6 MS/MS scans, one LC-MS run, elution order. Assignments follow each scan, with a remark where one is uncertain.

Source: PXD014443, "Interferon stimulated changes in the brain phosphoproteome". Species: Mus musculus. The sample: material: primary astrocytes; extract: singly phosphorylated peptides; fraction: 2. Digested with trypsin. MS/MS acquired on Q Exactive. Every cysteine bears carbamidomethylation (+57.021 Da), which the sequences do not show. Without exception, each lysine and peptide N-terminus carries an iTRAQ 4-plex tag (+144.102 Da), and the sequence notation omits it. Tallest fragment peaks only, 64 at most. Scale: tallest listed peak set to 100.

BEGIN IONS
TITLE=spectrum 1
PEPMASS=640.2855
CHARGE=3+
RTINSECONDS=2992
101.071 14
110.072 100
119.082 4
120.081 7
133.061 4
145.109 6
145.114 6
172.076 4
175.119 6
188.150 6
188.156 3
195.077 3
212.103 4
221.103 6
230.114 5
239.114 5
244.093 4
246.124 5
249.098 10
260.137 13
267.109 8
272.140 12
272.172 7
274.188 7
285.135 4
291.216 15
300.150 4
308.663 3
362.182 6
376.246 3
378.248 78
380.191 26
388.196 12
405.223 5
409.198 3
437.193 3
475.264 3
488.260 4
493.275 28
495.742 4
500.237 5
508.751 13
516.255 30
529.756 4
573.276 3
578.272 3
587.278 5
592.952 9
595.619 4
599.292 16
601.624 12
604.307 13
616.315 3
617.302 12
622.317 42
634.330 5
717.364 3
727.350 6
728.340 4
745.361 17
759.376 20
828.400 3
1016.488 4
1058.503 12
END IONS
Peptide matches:
  DQQTQTS[+79.9663]FHEDSK (prob. 0.65)
  DQQTQT[+79.9663]SFHEDSK (prob. 0.30)
These differ only in where the modification sits.
From protein: Junctional cadherin 5-associated protein (Jcad, Q5DTX6); Location: 687-699
Fragment ions, assuming the first: 291.216 -> y_1, 378.248 -> y_2, 493.275 -> y_3, 622.317 -> y_4, 759.376 -> y_5, 380.191 -> y_5++, 260.137 -> b_1, 388.196 -> b_2, 516.255 -> b_3, 617.302 -> b_4, 745.361 -> b_5, 274.188 -> y_1-NH3, 475.264 -> y_3-H2O, 604.307 -> y_4-H2O, 599.292 -> b_4-H2O, 727.350 -> b_5-H2O, 728.340 -> b_5-NH3, 828.400 -> b_6-H2O, 488.260 -> a_3, 717.364 -> a_5, 212.103 -> internal QT-H2O, 230.114 -> internal QT, 239.114 -> internal HE-CO, 249.098 -> internal HE-H2O, 267.109 -> internal HE, 285.135 -> internal FH, 101.071 -> imm. Q, 110.072 -> imm. H, 120.081 -> imm. F, 145.109 -> whole tag

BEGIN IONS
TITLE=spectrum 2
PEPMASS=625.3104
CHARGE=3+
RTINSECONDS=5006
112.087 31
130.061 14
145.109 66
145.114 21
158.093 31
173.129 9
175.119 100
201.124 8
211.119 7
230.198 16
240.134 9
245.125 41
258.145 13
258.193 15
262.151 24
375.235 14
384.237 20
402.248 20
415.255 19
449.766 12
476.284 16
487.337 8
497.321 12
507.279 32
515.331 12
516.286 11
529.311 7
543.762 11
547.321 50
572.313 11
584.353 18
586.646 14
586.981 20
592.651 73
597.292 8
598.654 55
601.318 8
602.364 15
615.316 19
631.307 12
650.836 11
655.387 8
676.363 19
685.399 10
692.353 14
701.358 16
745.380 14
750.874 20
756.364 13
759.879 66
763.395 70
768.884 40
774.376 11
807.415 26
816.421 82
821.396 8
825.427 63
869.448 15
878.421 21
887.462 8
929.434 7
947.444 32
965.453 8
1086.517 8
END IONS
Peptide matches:
  LGSLSARS[+79.9663]DSEATISR (prob. 0.98)
Theoretical neutral mass: 1872.9064 Da; From protein: Centrosomal protein of 170 kDa (Cep170, Q6A065); Location: 1148-1163; Order not shown by the fragments: G2-S3, A6-R7
Fragment ions: 175.119 -> y_1, 262.151 -> y_2, 375.235 -> y_3, 476.284 -> y_4, 547.321 -> y_5, 676.363 -> y_6, 763.395 -> y_7, 878.421 -> y_8, 258.193 -> b_1, 402.248 -> b_3, 515.331 -> b_4, 602.364 -> b_5, 415.255 -> b_7++, 158.093 -> y_1-NH3, 245.125 -> y_2-NH3, 529.311 -> y_5-H2O, 745.380 -> y_7-H2O, 947.444 -> y_9-H3PO4, 631.307 -> y_12-H3PO4++, 759.879 -> y_15-H3PO4++, 384.237 -> b_3-H2O, 497.321 -> b_4-H2O, 584.353 -> b_5-H2O, 655.387 -> b_6-H2O, 449.766 -> b_8-H3PO4++, 507.279 -> b_9-H3PO4++, 615.316 -> b_11-H3PO4++, 650.836 -> b_12-H3PO4++, 701.358 -> b_13-H3PO4++, 230.198 -> a_1, 487.337 -> a_4, 592.651 -> p-H3PO4+++, 173.129 -> internal SL-CO, 201.124 -> internal SL, 240.134 -> internal GSL-H2O, 258.145 -> internal GSL, 112.087 -> imm. R-NH3, 145.109 -> whole tag

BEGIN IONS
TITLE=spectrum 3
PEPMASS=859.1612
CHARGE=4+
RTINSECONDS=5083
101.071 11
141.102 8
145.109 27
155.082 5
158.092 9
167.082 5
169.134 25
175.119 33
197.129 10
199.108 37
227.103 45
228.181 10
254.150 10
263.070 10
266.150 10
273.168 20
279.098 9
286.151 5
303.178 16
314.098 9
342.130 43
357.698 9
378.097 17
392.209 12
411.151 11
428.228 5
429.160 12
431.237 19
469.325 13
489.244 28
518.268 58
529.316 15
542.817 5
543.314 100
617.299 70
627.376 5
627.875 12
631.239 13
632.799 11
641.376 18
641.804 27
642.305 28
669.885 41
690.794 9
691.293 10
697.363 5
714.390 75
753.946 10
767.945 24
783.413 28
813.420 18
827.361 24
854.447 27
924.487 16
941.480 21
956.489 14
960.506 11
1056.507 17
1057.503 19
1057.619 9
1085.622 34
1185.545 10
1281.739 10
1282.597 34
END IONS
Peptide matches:
  QSEQPVKPVGPVM[+15.9949]DDAAPEDSAS[+79.9663]PVSQQR (prob. 0.99)
Theoretical neutral mass: 3432.6112 Da; Order not shown by the fragments: S2-E3, P5-V6, P8-V9, P11-V12, M13-D15, P18-S23, P24-V25
Fragment ions: 175.119 -> y_1, 303.178 -> y_2, 431.237 -> y_3, 518.268 -> y_4, 714.390 -> y_6, 357.698 -> y_6++, 690.794 -> y_12++, 273.168 -> b_1, 489.244 -> b_3, 617.299 -> b_4, 813.420 -> b_6, 1085.622 -> b_7, 543.314 -> b_7++, 1281.739 -> b_9, 641.376 -> b_9++, 669.885 -> b_10++, 767.945 -> b_12++, 956.489 -> b_15++, 158.092 -> y_1-NH3, 286.151 -> y_2-NH3, 697.363 -> y_6-NH3, 783.413 -> y_7-H3PO4, 392.209 -> y_7-H3PO4++, 854.447 -> y_8-H3PO4, 941.480 -> y_9-H3PO4, 1056.507 -> y_10-H3PO4, 1185.545 -> y_11-H3PO4, 1282.597 -> y_12-H3PO4, 641.804 -> y_12-H3PO4++, 1057.619 -> a_7, 155.082 -> internal GP, 169.134 -> internal PV-CO, 197.129 -> internal PV, 199.108 -> internal PE-CO, 227.103 -> internal PE, 254.150 -> internal PVG, 263.070 -> internal M[+15.9949]D, 342.130 -> internal PED, 378.097 -> internal M[+15.9949]DD, 429.160 -> internal PEDS, 469.325 -> internal PVK, 101.071 -> imm. Q, 145.109 -> whole tag, 642.305 -> y_12-H3PO4++ 13C, 691.293 -> y_12++ 13C, 1057.503 -> y_10-H3PO4 13C

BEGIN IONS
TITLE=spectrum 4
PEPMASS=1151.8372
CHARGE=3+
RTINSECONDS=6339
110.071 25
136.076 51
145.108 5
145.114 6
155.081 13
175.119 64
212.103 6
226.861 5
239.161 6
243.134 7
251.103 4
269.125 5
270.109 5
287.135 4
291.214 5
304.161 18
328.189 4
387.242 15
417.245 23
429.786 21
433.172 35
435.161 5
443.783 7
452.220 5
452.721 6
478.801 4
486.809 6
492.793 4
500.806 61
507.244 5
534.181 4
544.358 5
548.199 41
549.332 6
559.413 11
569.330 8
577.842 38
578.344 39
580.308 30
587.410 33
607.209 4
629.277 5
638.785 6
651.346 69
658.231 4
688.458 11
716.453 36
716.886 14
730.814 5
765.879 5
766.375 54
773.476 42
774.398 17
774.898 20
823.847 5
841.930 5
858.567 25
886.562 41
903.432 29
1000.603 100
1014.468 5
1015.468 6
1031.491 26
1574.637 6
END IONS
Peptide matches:
  GLKEGINPGYDDYADS[+79.9663]DEDQHDAYLER (prob. 0.90)
  GLKEGINPGYDDY[+79.9663]ADSDEDQHDAYLER (prob. 0.05)
These differ only in where the modification sits.
Theoretical neutral mass: 3452.4925 Da; From protein: FACT complex subunit SSRP1 (Ssrp1, Q08943); Location: 429-455; Order not shown by the fragments: G1-K3, Y10-D11, Y13-D19
Fragment ions, assuming the first: 175.119 -> y_1, 304.161 -> y_2, 417.245 -> y_3, 580.308 -> y_4, 651.346 -> y_5, 766.375 -> y_6, 903.432 -> y_7, 452.220 -> y_7++, 1031.491 -> y_8, 587.410 -> b_3, 716.453 -> b_4, 773.476 -> b_5, 387.242 -> b_5++, 886.562 -> b_6, 443.783 -> b_6++, 1000.603 -> b_7, 500.806 -> b_7++, 549.332 -> b_8++, 577.842 -> b_9++, 716.886 -> b_11++, 774.398 -> b_12++, 287.135 -> y_2-NH3, 1014.468 -> y_8-NH3, 507.244 -> y_8-H2O++, 629.277 -> y_10-H2O++, 1574.637 -> y_13-H3PO4, 569.330 -> b_9-NH3++, 559.413 -> a_3, 688.458 -> a_4, 858.567 -> a_6, 155.081 -> internal PG, 212.103 -> internal NP, 243.134 -> internal LE, 269.125 -> internal NPG, 433.172 -> internal PGYD, 548.199 -> internal PGYDD, 110.071 -> imm. H, 136.076 -> imm. Y, 145.108 -> whole tag, 578.344 -> b_9++ 13C, 774.898 -> b_12++ 13C, 1015.468 -> y_8-NH3 13C

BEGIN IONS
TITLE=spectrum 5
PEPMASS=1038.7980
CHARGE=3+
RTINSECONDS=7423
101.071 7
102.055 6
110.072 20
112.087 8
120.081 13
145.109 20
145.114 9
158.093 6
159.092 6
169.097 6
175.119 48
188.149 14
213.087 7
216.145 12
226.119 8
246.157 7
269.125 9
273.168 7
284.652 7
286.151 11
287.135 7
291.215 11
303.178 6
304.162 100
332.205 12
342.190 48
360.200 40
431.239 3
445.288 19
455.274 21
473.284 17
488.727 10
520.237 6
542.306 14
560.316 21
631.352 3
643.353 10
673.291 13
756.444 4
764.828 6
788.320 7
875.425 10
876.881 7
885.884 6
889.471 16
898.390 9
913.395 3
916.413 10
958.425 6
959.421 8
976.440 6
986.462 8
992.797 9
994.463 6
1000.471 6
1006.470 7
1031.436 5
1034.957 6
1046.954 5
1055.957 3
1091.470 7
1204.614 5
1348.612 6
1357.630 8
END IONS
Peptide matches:
  AGSISTLDSLDFARYS[+79.9663]DDGNRETDER (prob. 0.70)
  AGSISTLDSLDFARY[+79.9663]SDDGNRETDER (prob. 0.20)
  AGSISTLDS[+79.9663]LDFARYSDDGNRETDER (prob. 0.05)
These differ only in where the modification sits.
From protein: RAB11-binding protein RELCH (Relch, Q148V7); Location: 178-203
Fragment ions, assuming the first: 175.119 -> y_1, 304.162 -> y_2, 520.237 -> y_4, 976.440 -> y_8, 488.727 -> y_8++, 1091.470 -> y_9, 216.145 -> b_1, 273.168 -> b_2, 360.200 -> b_3, 473.284 -> b_4, 560.316 -> b_5, 889.471 -> b_8, 1204.614 -> b_11, 1348.612 -> b_23++, 158.093 -> y_1-NH3, 286.151 -> y_2-H2O, 287.135 -> y_2-NH3, 959.421 -> y_8-NH3, 342.190 -> b_3-H2O, 455.274 -> b_4-H2O, 542.306 -> b_5-H2O, 643.353 -> b_6-H2O, 756.444 -> b_7-H2O, 188.149 -> a_1, 332.205 -> a_3, 445.288 -> a_4, 102.055 -> imm. E, 112.087 -> imm. R-NH3, 120.081 -> imm. F, 145.109 -> whole tag

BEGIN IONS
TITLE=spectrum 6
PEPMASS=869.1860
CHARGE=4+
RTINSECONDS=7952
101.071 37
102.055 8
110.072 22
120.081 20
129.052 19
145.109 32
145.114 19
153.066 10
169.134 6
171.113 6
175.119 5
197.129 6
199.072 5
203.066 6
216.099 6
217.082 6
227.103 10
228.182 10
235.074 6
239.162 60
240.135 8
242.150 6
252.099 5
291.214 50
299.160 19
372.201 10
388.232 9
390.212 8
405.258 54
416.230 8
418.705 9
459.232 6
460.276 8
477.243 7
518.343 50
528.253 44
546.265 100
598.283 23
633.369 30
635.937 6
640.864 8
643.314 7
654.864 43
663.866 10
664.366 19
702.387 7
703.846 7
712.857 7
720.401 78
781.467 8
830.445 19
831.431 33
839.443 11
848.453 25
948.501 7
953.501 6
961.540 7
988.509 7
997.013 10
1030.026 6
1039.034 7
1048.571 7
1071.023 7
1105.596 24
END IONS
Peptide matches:
  TGSSS[+79.9663]PPGGLSKPGSQLDSM[+15.9949]LGSLQSDLNK (prob. 0.85)
Theoretical neutral mass: 3472.7122 Da; From protein: Paxillin (Pxn, Q8VI36); Location: 318-347; Order not shown by the fragments: T1-S3, S5-K12, P13-L21
Fragment ions: 291.214 -> y_1, 405.258 -> y_2, 518.343 -> y_3, 633.369 -> y_4, 720.401 -> y_5, 848.453 -> y_6, 961.540 -> y_7, 1048.571 -> y_8, 1105.596 -> y_9, 390.212 -> b_3, 477.243 -> b_4, 712.857 -> b_12++, 388.232 -> y_2-NH3, 702.387 -> y_5-H2O, 830.445 -> y_6-H2O, 831.431 -> y_6-NH3, 372.201 -> b_3-H2O, 459.232 -> b_4-H2O, 546.265 -> b_5-H3PO4, 643.314 -> b_6-H3PO4, 663.866 -> b_12-H3PO4++, 703.846 -> b_12-H2O++, 171.113 -> internal GL, 203.066 -> internal DS, 216.099 -> internal SQ, 235.074 -> internal SM[+15.9949], 242.150 -> internal QL, 598.283 -> internal PGSQLD, 101.071 -> imm. Q, 145.109 -> whole tag